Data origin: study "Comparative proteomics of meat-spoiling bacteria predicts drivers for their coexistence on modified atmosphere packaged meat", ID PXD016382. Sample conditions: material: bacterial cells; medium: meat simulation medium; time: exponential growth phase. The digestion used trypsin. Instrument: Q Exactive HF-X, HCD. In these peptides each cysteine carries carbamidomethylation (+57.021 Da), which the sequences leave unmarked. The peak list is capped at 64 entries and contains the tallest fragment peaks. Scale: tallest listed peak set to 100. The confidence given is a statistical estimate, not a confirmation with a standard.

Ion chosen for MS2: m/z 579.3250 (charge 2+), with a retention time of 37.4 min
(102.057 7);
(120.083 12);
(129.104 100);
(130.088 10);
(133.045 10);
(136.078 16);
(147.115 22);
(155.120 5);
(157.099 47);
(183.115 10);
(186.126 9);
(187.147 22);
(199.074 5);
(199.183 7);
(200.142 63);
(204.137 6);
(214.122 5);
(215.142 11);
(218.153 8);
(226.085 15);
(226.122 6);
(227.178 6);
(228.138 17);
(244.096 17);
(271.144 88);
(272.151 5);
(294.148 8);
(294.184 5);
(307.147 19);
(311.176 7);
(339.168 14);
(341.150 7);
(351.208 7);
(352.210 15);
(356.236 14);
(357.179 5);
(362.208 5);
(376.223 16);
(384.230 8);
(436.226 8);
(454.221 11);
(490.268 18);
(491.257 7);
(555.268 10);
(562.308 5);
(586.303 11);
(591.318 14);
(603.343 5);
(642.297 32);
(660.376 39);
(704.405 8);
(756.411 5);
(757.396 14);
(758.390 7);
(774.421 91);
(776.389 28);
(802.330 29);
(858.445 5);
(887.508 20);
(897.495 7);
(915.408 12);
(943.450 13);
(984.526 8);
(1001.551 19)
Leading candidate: GVNINGLNGTAK, 0.99
Modifications: none
Molecular formula: C48H84N16O17
Bond coverage: 8 of 11
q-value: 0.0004
Taxon: Carnobacterium maltaromaticum
Precursor neutral mass: 1156.635 Da
Order taken from the database: G1-V2, G6-L7, G9-T10
Peak annotations: 129.104 a2, 130.088 y1-17, 147.115 y1, 157.099 b2, 186.126 internal VN-28, 200.142 y2-18, 214.122 internal VN, 218.153 y2, 228.138 internal NI, 271.144 b3, 356.236 a4, 376.223 y4, 384.230 b4, 490.268 y5, 660.376 y7, 756.411 y8-18, 757.396 y8-17, 774.421 y8, 887.508 y9, 984.526 y10-17, 1001.551 y10
Likely co-fragmented peptide: ENLCSTFCK/2 at m/z 579.76, with 244.096 b2, 307.147 y2, 357.179 b3, 454.221 y3, 555.268 y4, 642.297 y5, 802.330 y6